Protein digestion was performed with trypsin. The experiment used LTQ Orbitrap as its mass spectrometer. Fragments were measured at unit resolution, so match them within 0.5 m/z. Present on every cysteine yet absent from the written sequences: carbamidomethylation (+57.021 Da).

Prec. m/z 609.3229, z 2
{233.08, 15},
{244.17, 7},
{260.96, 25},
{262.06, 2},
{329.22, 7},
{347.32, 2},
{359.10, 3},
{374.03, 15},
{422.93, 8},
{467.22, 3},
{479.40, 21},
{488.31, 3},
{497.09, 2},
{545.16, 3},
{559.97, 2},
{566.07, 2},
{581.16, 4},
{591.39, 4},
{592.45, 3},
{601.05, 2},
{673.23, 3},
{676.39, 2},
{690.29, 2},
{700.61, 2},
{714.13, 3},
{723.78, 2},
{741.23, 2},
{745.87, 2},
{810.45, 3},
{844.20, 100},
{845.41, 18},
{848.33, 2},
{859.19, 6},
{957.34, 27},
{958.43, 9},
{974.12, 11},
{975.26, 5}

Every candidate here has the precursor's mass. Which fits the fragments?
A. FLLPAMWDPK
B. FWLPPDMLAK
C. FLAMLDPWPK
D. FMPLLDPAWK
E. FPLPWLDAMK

A

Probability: 99%
Identified fragments: 233.08 a2; 244.17 y2; 260.96 b2; 359.10 y3; 374.03 b3; 479.40 y8^2+; 545.16 y4; 673.23 b6; 844.20 y7; 859.19 b7; 957.34 y8; 958.43 y8 13C; 974.12 b8; 975.26 b8 13C